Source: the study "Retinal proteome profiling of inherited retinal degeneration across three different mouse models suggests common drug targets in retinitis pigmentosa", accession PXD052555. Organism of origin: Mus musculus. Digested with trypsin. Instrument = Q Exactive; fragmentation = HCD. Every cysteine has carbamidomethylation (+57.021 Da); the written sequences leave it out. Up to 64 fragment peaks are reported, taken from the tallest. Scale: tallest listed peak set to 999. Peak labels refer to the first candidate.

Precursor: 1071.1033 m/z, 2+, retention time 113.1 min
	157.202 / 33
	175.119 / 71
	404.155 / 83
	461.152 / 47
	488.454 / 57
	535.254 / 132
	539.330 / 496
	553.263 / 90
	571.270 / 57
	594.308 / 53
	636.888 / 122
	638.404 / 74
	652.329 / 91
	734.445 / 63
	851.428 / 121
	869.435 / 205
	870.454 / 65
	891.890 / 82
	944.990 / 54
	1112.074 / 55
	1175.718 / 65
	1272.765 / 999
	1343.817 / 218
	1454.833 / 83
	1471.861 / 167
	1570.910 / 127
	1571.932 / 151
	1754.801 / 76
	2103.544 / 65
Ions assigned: {"y(1)": 175.119, "y(5)": 539.330, "b(6)-H2O": 553.263, "b(6)": 571.270, "y(12)++": 636.888, "y(6)": 638.404, "b(7)-H2O": 652.329, "b(9)-H2O": 851.428, "b(9)": 869.435, "y(11)": 1175.718, "y(12)": 1272.765, "y(13)": 1343.817, "y(14)-NH3": 1454.833, "y(14)": 1471.861, "y(15)": 1570.910}
First choice: EGPSSIVQAPPVLEVVPPLGR
Certainty: 90%
Modifications: none
Molecular formula: C97H161N25O29
Calculated mass: 2140.1892 Da
Error: +1.3 ppm
Source protein: Cdc42 effector protein 4 (Cdc42ep4, Q9JM96)
Location: 236-256
Taxon: Mus musculus